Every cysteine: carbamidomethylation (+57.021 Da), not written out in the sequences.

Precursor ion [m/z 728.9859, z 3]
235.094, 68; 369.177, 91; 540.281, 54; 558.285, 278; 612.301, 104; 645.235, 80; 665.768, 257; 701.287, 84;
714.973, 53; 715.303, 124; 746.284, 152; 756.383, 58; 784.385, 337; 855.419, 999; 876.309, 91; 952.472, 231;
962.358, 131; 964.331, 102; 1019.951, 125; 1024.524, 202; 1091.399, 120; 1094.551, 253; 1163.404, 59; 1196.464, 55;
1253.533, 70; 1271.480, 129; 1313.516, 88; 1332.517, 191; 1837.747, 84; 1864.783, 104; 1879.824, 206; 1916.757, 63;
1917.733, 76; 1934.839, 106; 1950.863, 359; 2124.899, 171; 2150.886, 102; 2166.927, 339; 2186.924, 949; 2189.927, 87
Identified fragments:
- 235.094: y2
- 369.177: b4-NH3
- 540.281: b6-H2O
- 558.285: b6
- 612.301: b13 2+
- 746.284: y7
- 784.385: b8
- 855.419: b9
- 952.472: b10
- 962.358: y9
- 1091.399: y10
- 1094.551: b12
- 1879.824: b19
- 1950.863: b20
Sequence: KAEGTAPEAPAAESESTTEASE plus a sodium ion in place of a proton (+21.982 Da), site not determined 0.40; else another sequence or form 0.60

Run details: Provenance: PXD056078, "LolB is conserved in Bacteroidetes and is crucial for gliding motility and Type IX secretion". Sample organism: Flavobacterium johnsoniae. The proteins underwent trypsin digestion. Spectra from timsTOF Pro.